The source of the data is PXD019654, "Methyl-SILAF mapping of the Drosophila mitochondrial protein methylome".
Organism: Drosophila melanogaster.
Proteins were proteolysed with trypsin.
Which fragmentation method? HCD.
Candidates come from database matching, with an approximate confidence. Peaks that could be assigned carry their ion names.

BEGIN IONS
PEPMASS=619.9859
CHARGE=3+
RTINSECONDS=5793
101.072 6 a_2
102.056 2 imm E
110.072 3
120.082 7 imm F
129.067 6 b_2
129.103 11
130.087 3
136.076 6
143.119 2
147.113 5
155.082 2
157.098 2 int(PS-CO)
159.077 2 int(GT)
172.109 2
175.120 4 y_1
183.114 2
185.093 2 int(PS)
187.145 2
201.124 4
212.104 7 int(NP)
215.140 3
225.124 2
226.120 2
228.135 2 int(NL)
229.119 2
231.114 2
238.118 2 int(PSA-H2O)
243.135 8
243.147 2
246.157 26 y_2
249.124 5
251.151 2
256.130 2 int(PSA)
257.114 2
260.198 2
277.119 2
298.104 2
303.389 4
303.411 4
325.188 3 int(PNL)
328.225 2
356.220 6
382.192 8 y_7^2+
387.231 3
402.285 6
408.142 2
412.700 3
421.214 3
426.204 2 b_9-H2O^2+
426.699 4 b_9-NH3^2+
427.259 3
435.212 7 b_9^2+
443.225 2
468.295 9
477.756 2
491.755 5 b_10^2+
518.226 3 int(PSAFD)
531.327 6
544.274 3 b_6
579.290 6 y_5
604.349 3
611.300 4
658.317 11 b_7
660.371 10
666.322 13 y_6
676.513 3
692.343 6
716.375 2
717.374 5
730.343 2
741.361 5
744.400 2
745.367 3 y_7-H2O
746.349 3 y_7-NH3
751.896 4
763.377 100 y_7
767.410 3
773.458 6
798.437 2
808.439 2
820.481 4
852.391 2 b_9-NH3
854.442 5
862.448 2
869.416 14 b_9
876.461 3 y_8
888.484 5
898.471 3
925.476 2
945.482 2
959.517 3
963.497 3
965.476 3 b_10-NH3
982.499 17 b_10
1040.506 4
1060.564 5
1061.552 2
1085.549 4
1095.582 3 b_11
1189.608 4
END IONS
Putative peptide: GAGTKENPNLIPSAFDAR
Confidence: 90%
Explained intensity: 54%
Protein: RH49324p (COX5B, Q86NN8)
Location: 97-114
Stretches of unproven order: G1-A2, G3-E6, P8-N9, A14-D16